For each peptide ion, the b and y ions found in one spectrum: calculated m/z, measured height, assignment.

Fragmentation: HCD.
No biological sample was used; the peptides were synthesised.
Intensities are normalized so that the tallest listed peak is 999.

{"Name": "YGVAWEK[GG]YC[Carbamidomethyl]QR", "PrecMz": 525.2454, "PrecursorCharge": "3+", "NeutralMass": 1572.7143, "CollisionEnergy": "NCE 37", "data": {"175.119": [260, "y1"],"221.092": [320, "b2"],"303.178": [160, "y2"],"320.160": [150, "b3"],"391.198": [30, "b4"],"434.708": [30, "y5++"],"463.208": [579, "y3"],"592.269": [50, "y7++"],"626.271": [999, "y4"],"868.409": [460, "y5"],"997.452": [519, "y6"],"1183.531": [150, "y7"],"1254.568": [80, "y8"]}}

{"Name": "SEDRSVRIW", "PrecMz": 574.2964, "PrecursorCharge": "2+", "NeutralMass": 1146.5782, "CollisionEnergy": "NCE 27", "data": {"205.097": [130, "y1"],"217.082": [70, "b2"],"318.181": [50, "y2"],"408.746": [509, "y6++"],"415.709": [280, "b7++"],"466.259": [999, "y7++"],"472.251": [90, "b8++"],"474.282": [40, "y3"],"488.210": [40, "b4"],"573.351": [40, "y4"],"660.383": [110, "y5"],"674.310": [30, "b6"]}}

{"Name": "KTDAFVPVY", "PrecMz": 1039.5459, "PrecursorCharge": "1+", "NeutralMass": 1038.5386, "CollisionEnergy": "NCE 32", "data": {"182.081": [10, "y1"],"230.150": [80, "b2"],"281.150": [40, "y2"],"345.177": [180, "b3"],"378.202": [250, "y3"],"416.214": [140, "b4"],"477.271": [70, "y4"],"563.282": [529, "b5"],"662.351": [999, "b6"],"759.404": [90, "b7"],"858.472": [70, "b8"]}}

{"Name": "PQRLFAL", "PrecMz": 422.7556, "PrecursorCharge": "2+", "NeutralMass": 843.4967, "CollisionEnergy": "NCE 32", "data": {"132.102": [589, "y1"],"203.139": [220, "y2"],"226.119": [100, "b2"],"248.156": [230, "b4++"],"321.690": [400, "b5++"],"357.208": [170, "b6++"],"382.220": [330, "b3"],"495.304": [330, "b4"],"619.393": [310, "y5"],"642.372": [619, "b5"],"713.409": [430, "b6"],"747.451": [999, "y6"]}}

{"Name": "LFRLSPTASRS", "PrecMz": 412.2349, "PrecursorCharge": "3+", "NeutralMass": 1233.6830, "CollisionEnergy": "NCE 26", "data": {"106.050": [230, "y1"],"210.614": [30, "y4++"],"261.160": [20, "b2"],"262.151": [20, "y2"],"265.676": [30, "b4++"],"309.192": [220, "b5++"],"309.664": [689, "y6++"],"349.183": [360, "y3"],"353.180": [30, "y7++"],"357.719": [240, "b6++"],"408.242": [80, "b7++"],"417.261": [130, "b3"],"420.220": [999, "y4"],"487.773": [220, "y9++"],"521.268": [669, "y5"],"530.345": [70, "b4"],"561.307": [939, "y10++"],"565.327": [50, "b10++"],"617.377": [949, "b5"],"618.321": [370, "y6"],"815.477": [60, "b7"]}}

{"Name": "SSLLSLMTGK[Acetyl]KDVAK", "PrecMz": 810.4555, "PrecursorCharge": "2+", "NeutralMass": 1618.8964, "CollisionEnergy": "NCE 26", "data": {"147.113": [210, "y1"],"175.071": [30, "b2"],"218.150": [340, "y2"],"288.155": [480, "b3"],"317.218": [270, "y3"],"401.239": [220, "b4"],"432.245": [160, "y4"],"488.271": [170, "b5"],"510.281": [20, "y9++"],"560.340": [150, "y5"],"566.823": [80, "y10++"],"601.356": [120, "b6"],"610.339": [390, "y11++"],"652.350": [130, "b12++"],"666.881": [480, "y12++"],"701.884": [30, "b13++"],"723.423": [400, "y13++"],"730.446": [90, "y6"],"732.396": [80, "b7"],"737.403": [30, "b14++"],"766.939": [90, "y14++"],"787.467": [539, "y7"],"833.444": [70, "b8"],"888.515": [729, "y8"],"1019.555": [999, "y9"],"1060.571": [30, "b10"],"1132.639": [460, "y10"],"1219.672": [929, "y11"],"1303.693": [240, "b12"],"1332.755": [190, "y12"],"1402.761": [260, "b13"],"1473.798": [190, "b14"]}}

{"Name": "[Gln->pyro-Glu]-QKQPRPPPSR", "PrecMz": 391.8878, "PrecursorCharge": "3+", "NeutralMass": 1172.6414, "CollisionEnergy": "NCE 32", "data": {"175.119": [90, "y1"],"228.632": [20, "y4++"],"240.134": [170, "b2"],"262.151": [10, "y2"],"277.158": [70, "y5++"],"311.177": [80, "b5++"],"355.209": [70, "y6++"],"359.204": [110, "y3"],"359.703": [40, "b6++"],"368.193": [90, "b3"],"403.735": [999, "y7++"],"408.230": [10, "b7++"],"456.257": [110, "y4"],"467.764": [400, "y8++"],"553.309": [310, "y5"],"621.347": [30, "b5"]}}

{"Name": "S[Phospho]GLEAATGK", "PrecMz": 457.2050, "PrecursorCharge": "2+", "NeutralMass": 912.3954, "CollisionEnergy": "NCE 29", "data": {"147.113": [60, "y1"],"204.134": [120, "y2"],"225.027": [20, "b2"],"305.182": [140, "y3"],"338.111": [110, "b3"],"345.195": [40, "y7++"],"376.219": [120, "y4"],"447.256": [290, "y5"],"576.299": [999, "y6"],"689.383": [60, "y7"],"746.404": [90, "y8"]}}

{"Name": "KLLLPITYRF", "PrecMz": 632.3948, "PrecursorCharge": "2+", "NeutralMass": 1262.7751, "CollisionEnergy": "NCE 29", "data": {"166.086": [20, "y1"],"242.186": [120, "b2"],"355.270": [150, "b3"],"398.721": [50, "y6++"],"455.263": [20, "y7++"],"468.354": [450, "b4"],"485.251": [10, "y3"],"586.298": [30, "y4"],"699.382": [30, "y5"],"796.435": [999, "y6"],"909.519": [200, "y7"],"1022.603": [290, "y8"],"1135.687": [120, "y9"]}}

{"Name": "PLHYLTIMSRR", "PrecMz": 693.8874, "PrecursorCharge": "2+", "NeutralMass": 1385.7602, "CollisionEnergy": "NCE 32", "data": {"175.119": [809, "y1"],"211.144": [80, "b2"],"331.220": [30, "y2"],"348.203": [410, "b3"],"418.252": [40, "y3"],"511.266": [230, "b4"],"520.289": [50, "y8++"],"549.293": [80, "y4"],"588.819": [999, "y9++"],"606.832": [30, "b10++"],"624.350": [130, "b5"],"645.361": [330, "y10++"],"662.377": [110, "y5"],"725.398": [50, "b6"],"763.424": [170, "y6"],"838.482": [30, "b7"],"876.508": [190, "y7"],"1039.572": [220, "y8"],"1176.631": [50, "y9"],"1212.656": [170, "b10"]}}

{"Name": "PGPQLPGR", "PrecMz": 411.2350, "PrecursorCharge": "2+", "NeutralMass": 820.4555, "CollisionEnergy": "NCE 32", "data": {"155.081": [330, "b2"],"175.119": [260, "y1"],"232.140": [50, "y2"],"329.193": [749, "y3"],"334.198": [719, "y6++"],"362.709": [90, "y7++"],"380.193": [130, "b4"],"442.277": [629, "y4"],"493.277": [100, "b5"],"570.336": [370, "y5"],"667.389": [360, "y6"],"724.410": [999, "y7"]}}

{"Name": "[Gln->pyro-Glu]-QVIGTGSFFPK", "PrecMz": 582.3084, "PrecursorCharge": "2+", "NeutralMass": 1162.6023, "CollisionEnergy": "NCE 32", "data": {"147.113": [240, "y1"],"244.166": [999, "y2"],"324.192": [240, "b3"],"381.213": [60, "b4"],"391.234": [160, "y3"],"482.261": [70, "b5"],"625.334": [100, "y5"],"682.356": [589, "y6"],"783.404": [130, "y7"],"840.425": [699, "y8"]}}